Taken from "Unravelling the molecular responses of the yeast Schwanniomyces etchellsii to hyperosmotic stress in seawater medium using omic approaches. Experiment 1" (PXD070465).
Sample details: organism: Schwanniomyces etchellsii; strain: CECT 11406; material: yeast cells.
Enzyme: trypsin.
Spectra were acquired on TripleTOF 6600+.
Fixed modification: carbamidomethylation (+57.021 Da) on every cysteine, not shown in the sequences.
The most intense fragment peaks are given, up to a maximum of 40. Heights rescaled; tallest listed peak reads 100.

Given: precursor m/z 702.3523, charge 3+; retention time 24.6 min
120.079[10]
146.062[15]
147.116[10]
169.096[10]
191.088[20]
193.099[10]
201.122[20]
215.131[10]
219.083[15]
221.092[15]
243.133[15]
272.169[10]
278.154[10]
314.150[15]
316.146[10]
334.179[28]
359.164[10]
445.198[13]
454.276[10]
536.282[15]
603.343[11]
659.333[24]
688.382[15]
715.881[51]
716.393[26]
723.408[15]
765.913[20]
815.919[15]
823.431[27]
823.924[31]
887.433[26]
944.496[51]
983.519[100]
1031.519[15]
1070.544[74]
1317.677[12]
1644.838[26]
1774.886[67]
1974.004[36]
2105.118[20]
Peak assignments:
272.169,y2 +PR
688.382,y5 +CKK
1031.519,y8 +VED
1317.677,y11 +ATN
659.333,y11++
715.881,y12++ +I
1644.838,y14 +DV
887.433,y15++ +E
1974.004,y17 +SI
219.083,b2 +MS
314.150,b3-H2O
191.088,a2
Ranking:
1. MSIEDVIATNVEDCKKPR - 99%
Molecular formula: C87H149N25O31S2
Theoretical neutral mass: 2104.0293 Da
Share of listed intensity explained: 28%
Bond coverage: 9 of 17
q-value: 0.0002
Neutral mass: 2104.035 Da